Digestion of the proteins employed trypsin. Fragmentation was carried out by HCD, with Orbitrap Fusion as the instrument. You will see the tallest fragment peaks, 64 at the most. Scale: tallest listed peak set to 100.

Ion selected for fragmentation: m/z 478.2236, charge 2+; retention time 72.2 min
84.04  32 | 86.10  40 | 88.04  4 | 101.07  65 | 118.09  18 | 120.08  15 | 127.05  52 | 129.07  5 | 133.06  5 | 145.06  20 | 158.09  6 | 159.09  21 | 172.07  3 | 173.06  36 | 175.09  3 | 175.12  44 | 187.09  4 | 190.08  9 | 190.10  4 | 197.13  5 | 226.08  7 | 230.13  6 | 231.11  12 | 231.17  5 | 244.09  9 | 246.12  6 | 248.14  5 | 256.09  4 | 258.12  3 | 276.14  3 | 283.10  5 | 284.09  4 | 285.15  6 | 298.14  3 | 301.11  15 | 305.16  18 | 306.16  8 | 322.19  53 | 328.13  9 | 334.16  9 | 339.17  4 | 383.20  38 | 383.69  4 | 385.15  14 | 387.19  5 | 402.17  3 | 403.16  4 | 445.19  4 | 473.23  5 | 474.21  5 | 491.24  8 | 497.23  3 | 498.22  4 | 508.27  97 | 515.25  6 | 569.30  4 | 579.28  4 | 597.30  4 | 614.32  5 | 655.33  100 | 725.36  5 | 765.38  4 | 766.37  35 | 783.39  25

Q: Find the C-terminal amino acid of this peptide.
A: Arginine, symbol R.

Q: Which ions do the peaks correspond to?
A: 175.12 is y1; 322.19 is y2; 508.27 is y3; 655.33 is y4; 783.39 is y5; 173.06 is b2; 301.11 is b3; 158.09 is y1-NH3; 305.16 is y2-NH3; 491.24 is y3-NH3; 766.37 is y5-NH3; 383.69 is y5-NH3++; 283.10 is b3-H2O; 284.09 is b3-NH3; 145.06 is a2; 244.09 is int. DQ; 306.16 is int. FW-CO; 334.16 is int. FW; 84.04 is imm Q-NH3; 88.04 is imm D; 101.07 is imm Q; 120.08 is imm F; 159.09 is imm W

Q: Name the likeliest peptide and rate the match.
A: GDQFWFR (99%)

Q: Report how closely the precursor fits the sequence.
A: The computed m/z is 478.2247; the error is therefore -2.3 ppm.

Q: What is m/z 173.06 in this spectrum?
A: m/z 173.06 represents b2, namely the first 2 residues (GD), charge 1+.

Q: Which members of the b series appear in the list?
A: b2 and b3.